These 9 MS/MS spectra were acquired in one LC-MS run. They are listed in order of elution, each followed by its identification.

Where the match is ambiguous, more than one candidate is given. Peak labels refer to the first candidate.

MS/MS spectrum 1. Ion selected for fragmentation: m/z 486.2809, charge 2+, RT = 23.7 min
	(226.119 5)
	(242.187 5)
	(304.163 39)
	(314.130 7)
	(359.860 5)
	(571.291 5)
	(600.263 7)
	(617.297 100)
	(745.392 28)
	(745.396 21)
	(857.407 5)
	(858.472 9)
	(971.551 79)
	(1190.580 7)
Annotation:
304.163,y2 +ER
617.297,y5 +PTD
745.392,y6 +K
858.472,y7 +L
600.263,y5-NH3
971.551,parent
242.187,int LK
Peptide candidates:
#1 ILKPTDER: 99%
Explained intensity: 83%
Bond coverage: 4 of 7
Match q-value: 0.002

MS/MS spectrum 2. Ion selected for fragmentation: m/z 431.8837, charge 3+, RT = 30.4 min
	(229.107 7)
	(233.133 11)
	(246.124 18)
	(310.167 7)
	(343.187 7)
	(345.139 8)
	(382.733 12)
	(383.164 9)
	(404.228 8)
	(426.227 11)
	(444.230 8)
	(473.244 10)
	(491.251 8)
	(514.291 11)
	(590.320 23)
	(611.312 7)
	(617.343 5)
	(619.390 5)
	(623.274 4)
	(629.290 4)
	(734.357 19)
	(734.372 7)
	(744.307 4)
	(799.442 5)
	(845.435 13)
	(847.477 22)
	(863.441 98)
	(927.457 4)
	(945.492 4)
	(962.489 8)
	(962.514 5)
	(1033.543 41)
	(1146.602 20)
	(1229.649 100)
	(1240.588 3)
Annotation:
491.251,y5
246.124,y5^2
734.372,y7 +DK
962.489,y9 +DI
1146.602,y11 +IA
473.244,y5-H2O
233.133,a2
Peptide candidates:
#1 M[+15.9949]IADIDKEGTGK: 90%
Explained intensity: 15%
Bond coverage: 4 of 11
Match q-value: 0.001

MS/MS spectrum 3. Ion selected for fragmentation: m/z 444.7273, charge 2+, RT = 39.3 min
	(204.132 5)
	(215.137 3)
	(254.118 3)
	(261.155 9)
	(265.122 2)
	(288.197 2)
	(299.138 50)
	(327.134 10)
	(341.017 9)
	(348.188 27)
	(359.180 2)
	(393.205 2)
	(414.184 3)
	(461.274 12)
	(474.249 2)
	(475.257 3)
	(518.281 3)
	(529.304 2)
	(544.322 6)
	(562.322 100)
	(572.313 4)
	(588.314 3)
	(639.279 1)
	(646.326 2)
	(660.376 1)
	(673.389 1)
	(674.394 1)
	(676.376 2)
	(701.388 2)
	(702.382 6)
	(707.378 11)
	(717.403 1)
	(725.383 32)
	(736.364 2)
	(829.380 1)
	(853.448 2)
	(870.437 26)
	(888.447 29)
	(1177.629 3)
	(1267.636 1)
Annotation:
204.132,y2 +GK
261.155,y3 +G
348.188,y4 +S
461.274,y5 +L
562.322,y6 +T
725.383,y7 +Y
327.134,b2 +YY
707.378,y7-H2O
299.138,a2
888.447,parent
Peptide candidates:
#1 YYTLSGGK: 99%
Explained intensity: 74%
Bond coverage: 6 of 7
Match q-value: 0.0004
Protein: Very long-chain specific acyl-CoA dehydrogenase, mitochondrial (acadvl.L, A0A1L8H4A9)

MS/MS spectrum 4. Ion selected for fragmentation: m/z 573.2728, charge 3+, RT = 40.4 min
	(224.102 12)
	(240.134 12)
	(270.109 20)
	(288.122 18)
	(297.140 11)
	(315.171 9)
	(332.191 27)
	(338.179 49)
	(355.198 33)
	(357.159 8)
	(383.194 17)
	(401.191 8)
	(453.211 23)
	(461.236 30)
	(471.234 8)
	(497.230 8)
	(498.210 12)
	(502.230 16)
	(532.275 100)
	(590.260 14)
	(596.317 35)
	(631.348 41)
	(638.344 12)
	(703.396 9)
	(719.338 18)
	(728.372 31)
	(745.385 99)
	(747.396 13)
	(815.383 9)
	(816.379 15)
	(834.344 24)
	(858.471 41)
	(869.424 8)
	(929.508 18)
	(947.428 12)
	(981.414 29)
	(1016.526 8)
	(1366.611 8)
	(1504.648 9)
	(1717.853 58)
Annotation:
338.179,y2 +YR
453.211,y3 +D
590.260,y4 +H
834.344,y6 +DE
981.414,y7 +F
1366.611,y11
Peptide candidates:
#1 ITHTGQVFDEHDYR: 90%
Explained intensity: 16%
Bond coverage: 6 of 13
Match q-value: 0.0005
Likely interfering peptide: ESAINVAEGQK (2+, m/z 573.29): b3 288.122, y4 461.236, y5 532.275, y6 631.348, y7 745.385, y8 858.471, y9 929.508

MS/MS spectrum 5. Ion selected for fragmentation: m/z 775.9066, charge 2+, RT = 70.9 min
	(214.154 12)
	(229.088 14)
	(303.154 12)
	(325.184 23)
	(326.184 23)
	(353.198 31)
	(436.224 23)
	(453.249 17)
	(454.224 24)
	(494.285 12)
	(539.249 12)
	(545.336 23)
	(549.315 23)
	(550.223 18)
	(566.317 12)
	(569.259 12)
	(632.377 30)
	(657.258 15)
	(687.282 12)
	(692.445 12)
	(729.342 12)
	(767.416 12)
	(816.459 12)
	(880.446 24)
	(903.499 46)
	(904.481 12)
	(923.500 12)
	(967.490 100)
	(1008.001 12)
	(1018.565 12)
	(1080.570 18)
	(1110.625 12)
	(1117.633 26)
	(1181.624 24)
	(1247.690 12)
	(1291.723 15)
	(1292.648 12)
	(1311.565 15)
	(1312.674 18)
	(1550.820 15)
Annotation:
545.336,y5
967.490,y9
1080.570,y10 +L
1181.624,y11 +T
816.459,y8-CH4SO
1292.648,y12-NH3
453.249,b4-H2O
1550.820,parent
Peptide candidates:
#1 QLQTLSTM[+15.9949]SPTSLK: 90%
Explained intensity: 28%
Bond coverage: 4 of 13
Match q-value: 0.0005

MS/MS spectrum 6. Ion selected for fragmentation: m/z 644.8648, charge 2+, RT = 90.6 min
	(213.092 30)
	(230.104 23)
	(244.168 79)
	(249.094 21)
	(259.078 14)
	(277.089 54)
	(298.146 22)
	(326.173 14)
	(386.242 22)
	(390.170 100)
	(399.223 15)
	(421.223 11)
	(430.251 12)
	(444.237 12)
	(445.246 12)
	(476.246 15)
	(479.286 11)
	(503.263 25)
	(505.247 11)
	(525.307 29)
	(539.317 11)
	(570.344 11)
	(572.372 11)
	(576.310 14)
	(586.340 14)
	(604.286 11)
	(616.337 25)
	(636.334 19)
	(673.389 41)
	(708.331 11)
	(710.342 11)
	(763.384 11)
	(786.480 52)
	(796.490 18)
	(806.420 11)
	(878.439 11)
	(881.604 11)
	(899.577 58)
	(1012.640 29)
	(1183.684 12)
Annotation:
244.168,y2 +PK
673.389,y6
786.480,y7 +L
899.577,y8 +L
1012.640,y9 +L
277.089,b2 +M[+15.9949]E
390.170,b3 +L
503.263,b4 +L
616.337,b5 +L
259.078,b2-H2O
326.173,b3-CH4SO
249.094,a2
Peptide candidates:
#1 M[+15.9949]ELLLTQTVPK: 99%
Explained intensity: 56%
Bond coverage: 5 of 10
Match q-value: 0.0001

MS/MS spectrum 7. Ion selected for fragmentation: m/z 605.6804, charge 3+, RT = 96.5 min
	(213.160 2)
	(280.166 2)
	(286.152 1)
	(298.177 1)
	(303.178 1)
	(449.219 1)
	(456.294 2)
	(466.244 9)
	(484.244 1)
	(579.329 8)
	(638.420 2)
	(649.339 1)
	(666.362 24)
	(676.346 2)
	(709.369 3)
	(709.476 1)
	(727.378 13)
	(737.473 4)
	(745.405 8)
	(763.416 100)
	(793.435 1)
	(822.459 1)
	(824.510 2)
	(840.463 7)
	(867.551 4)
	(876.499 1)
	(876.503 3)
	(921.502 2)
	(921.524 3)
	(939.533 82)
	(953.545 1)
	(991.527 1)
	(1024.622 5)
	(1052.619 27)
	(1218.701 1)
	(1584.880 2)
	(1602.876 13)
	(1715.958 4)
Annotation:
303.178,y2 +QR
466.244,y3 +Y
579.329,y4 +L
666.362,y5 +S
763.416,y6 +P
876.499,y7 +L
991.527,y8 +D
1602.876,y14
1715.958,y15 +L
213.160,b2 +VL
456.294,b4 +SR
737.473,b7 +PLA
824.510,b8 +S
939.533,b9 +D
1052.619,b10 +L
286.152,y2-NH3
449.219,y3-NH3
649.339,y5-NH3
745.405,y6-H2O
921.524,b9-H2O
1218.701,b12-H2O
709.476,a7
1024.622,a10
280.166,int LPS-H2O
298.177,int LPS
484.244,int PLASD
Peptide candidates:
#1 VLSRPLASDLPSLYQR: 99%
Explained intensity: 88%
Bond coverage: 11 of 15
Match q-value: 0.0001

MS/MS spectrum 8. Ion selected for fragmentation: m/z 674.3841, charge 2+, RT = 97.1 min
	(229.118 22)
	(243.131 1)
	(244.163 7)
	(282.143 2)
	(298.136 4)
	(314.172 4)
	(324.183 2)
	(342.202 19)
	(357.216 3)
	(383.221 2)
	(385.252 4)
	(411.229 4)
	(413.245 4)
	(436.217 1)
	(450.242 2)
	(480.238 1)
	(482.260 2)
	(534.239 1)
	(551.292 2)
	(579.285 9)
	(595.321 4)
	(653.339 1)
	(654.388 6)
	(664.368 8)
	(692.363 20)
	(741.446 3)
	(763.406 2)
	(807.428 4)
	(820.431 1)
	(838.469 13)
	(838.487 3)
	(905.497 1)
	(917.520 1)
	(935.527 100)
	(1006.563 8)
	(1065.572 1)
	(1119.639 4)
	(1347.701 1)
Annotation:
244.163,y2 +PK
654.388,y6
838.469,y8 +PS
935.527,y9 +P
1006.563,y10 +A
1119.639,y11 +L
229.118,b2 +VE
342.202,b3 +L
413.245,b4 +A
411.229,y8-NH3^2
917.520,y9-H2O
282.143,int PPS
314.172,int ELA
Peptide candidates:
#1 VELAPPSPAEIPK: 99%
Explained intensity: 70%
Bond coverage: 6 of 12
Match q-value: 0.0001

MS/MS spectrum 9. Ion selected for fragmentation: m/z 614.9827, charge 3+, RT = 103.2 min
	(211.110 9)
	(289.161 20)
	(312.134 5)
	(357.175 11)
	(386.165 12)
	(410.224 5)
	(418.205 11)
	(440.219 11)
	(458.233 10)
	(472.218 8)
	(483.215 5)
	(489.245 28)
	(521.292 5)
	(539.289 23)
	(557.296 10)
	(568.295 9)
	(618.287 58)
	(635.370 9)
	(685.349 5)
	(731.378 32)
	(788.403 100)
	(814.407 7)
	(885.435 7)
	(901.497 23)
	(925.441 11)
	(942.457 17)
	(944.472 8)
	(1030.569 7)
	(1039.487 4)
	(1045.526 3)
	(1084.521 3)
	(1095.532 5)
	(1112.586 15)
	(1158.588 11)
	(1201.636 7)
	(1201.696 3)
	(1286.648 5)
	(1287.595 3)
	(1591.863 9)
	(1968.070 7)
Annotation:
289.161,y2 +NR
418.205,y3 +E
489.245,y4 +A
618.287,y5 +E
731.378,y6 +I
788.403,y7 +G
1158.588,y10 +QEL
1286.648,y11 +Q
357.175,b3 +NLE
458.233,b4 +T
557.296,b5 +V
685.349,b6 +Q
942.457,b8 +QE
472.218,y4-NH3
211.110,b2-NH3
440.219,b4-H2O
539.289,b5-H2O
925.441,b8-NH3
1095.532,b10-NH3
Peptide candidates:
#1 NLETVQQELGIEAENR: 99%
Explained intensity: 71%
Bond coverage: 11 of 15
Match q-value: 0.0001
Protein: AAA+ ATPase domain-containing protein (XELAEV_18031826mg, A0A974HG12)

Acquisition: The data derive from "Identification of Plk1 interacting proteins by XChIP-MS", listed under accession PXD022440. Organism of origin: Xenopus laevis. The study asks which chromatin-bound and nuclear proteins interact with Polo-like kinase 1 during unperturbed DNA replication in Xenopus egg extracts. Sperm nuclei replicated in extract for 15 or 60 minutes were cross-linked, their chromatin was sheared, and it was immunoprecipitated with anti-Plk1 or pre-immune control serum before shotgun proteomics. Formaldehyde cross-linked nuclei, sonication, immunoprecipitation with anti-Plk1 or pre-immune serum on protein A Sepharose, short SDS-PAGE, in-gel trypsin digestion; nanoRSLC C18 75 cm, 180 min gradient, TripleTOF 4600, DDA top 20 CID. Sample details: material: chromatin immunoprecipitate from sperm nuclei replicated in egg extract; extract: formaldehyde cross-linked chromatin immunoprecipitation, in-gel tryptic digest. The peptides result from digestion with trypsin. The measurements were made on TripleTOF 4600.